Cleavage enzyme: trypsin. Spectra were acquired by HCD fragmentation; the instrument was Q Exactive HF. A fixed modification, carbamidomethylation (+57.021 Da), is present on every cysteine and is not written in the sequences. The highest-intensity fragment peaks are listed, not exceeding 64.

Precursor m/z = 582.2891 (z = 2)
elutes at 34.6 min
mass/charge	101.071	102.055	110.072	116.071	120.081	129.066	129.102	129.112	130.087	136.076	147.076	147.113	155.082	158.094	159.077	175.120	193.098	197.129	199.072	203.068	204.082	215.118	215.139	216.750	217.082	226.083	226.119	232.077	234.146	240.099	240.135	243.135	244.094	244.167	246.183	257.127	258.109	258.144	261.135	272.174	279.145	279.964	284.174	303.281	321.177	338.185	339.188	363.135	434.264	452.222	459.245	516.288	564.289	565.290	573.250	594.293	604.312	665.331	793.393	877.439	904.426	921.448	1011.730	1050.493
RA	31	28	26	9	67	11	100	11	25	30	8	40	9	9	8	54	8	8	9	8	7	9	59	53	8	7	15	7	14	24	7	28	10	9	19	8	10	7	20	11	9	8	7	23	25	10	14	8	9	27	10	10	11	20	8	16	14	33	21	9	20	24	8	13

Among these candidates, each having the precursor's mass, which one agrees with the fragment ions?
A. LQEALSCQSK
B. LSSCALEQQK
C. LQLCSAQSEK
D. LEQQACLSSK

LEQQACLSSK (D).

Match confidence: confident, 99%
Annotated peaks:
101.071 → imm Q
102.055 → imm E
129.102 → y1-H2O
130.087 → y1-NH3
147.113 → y1
215.139 → a2
234.146 → y2
243.135 → b2
321.177 → y3
434.264 → y4
452.222 → y8-H2O^2
594.293 → y5
665.331 → y6
793.393 → y7
904.426 → y8-NH3
921.448 → y8
1050.493 → y9